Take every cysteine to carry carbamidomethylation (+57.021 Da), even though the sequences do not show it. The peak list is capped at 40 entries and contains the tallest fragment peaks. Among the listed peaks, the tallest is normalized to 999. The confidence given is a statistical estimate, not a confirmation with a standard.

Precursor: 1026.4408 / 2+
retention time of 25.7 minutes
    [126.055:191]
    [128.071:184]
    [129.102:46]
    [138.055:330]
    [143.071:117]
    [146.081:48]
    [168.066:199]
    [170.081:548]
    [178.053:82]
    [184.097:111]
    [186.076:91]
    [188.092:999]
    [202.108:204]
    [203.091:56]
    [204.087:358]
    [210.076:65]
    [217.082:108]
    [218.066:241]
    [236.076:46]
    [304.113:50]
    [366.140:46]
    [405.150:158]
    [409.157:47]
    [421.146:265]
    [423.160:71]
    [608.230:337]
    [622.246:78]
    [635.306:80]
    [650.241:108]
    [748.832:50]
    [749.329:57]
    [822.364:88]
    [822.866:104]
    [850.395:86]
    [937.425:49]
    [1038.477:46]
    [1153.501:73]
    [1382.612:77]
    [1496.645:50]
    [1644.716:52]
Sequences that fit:
#1 KVDYESQSTDTQNFSSES (90%)
Modifications: none | Intensity explained: 16% | Cleavages seen: 8 of 17 | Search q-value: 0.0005 | Organism: Homo sapiens | Residues the ladder does not order: K1-E5, S6-Q7, T11-Q12, S15-S18
Assignments: 217.082 (y2-H2O+) | 304.113 (y3-H2O+) | 409.157 (y4+) | 635.306 (b5+) | 748.832 (b13++) | 749.329 (b13++ M+1) | 822.364 (b14++) | 822.866 (b14++ M+1) | 850.395 (b7+) | 937.425 (b8+) | 1038.477 (b9+) | 1153.501 (b10+) | 1382.612 (b12+) | 1496.645 (b13+)

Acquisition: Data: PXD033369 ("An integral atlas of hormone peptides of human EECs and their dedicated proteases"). The sample was obtained from Homo sapiens. Conditions of this sample: genotype: wild type. Data were acquired on peptides that had not been treated with a protease. Spectrometer: Orbitrap Exploris 480.